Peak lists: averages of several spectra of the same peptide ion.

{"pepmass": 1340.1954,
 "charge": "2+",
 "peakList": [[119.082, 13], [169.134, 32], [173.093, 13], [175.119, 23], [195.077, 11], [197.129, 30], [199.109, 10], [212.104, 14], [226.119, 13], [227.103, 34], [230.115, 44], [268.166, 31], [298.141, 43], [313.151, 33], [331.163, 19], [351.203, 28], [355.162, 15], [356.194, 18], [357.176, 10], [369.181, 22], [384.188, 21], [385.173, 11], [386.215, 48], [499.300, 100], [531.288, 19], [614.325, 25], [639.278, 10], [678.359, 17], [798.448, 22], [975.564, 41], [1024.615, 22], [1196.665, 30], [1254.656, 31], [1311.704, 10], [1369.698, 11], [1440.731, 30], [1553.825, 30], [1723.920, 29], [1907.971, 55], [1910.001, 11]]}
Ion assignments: 175.12: y1 +R; 386.22: y3 +PN; 499.30: y4 +I; 614.33: y5 +D; 798.45: y7 +AI; 1024.62: y9 +LI; 1196.67: y11 +GD; 1311.70: y12 +D; 1440.73: y13 +E; 1553.83: y14 +I; 1723.92: y16 +GL; 212.10: int(AAS-18); 230.12: int(AAS); 298.14: int(PEA); 369.18: int(PEAA); 385.17: int(SPEA)
Likeliest peptide: VSPEAASGGSIGLIEDGDLIAIDIPNR
Reliability: 90%
Not ruled out: none
Molecular formula: C115H191N31O42
Monoisotopic mass: 2678.3763 Da
Bonds covered: 11 of 26
Residues the ladder does not order: V1-I11, G12-L13, G17-D18, A21-I22, P25-N26

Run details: Source species: Escherichia coli. The peptide ions were fragmented by HCD.